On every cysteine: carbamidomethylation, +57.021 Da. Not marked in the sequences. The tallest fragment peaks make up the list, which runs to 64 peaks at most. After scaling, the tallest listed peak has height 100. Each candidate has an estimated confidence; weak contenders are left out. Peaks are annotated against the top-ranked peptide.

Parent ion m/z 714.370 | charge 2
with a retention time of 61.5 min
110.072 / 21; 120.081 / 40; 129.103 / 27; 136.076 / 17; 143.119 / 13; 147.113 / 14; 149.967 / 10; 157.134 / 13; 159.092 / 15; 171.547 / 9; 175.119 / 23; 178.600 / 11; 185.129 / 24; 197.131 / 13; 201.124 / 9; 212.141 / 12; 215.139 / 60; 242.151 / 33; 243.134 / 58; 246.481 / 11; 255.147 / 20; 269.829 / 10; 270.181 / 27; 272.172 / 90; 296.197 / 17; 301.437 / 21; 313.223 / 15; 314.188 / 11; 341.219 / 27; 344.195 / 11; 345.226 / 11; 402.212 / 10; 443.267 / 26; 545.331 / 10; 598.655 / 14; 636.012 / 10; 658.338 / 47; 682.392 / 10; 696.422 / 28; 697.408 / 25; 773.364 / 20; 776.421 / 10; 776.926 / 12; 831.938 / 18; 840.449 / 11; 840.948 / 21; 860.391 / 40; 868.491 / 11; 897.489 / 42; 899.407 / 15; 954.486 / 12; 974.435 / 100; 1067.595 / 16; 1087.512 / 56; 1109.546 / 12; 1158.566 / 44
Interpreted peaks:
175.12 y1 +R
272.17 y2 +P
658.34 y5 +WAE
773.36 y6 +D
860.39 y7 +S
974.44 y8 +N
1087.51 y9 +L
1158.57 y10 +A
270.18 b3 +VGI
341.22 b4 +A
255.15 y2-NH3
129.10 a2
313.22 a4
157.13 int(IA-CO)
185.13 int(IA)
242.15 int(GIA)
159.09 imm W
Best match: VGIALNSDWAEPR
Assignment confidence: confident
Mods: none | Formula: C63H98N18O20 | Bond coverage: 8 of 12 | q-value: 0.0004 | Residues whose order the peaks leave open: V1-I3, W9-E11

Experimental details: Species: Danio rerio. Label-free proteomics of the zebrafish gastrointestinal tract to identify proteins underlying sexual dimorphism in digestion, absorption and drug metabolism. The sample: material: gastrointestinal tract. Digestion was done with trypsin. Mass spectrometer Q Exactive HF, fragmentation HCD.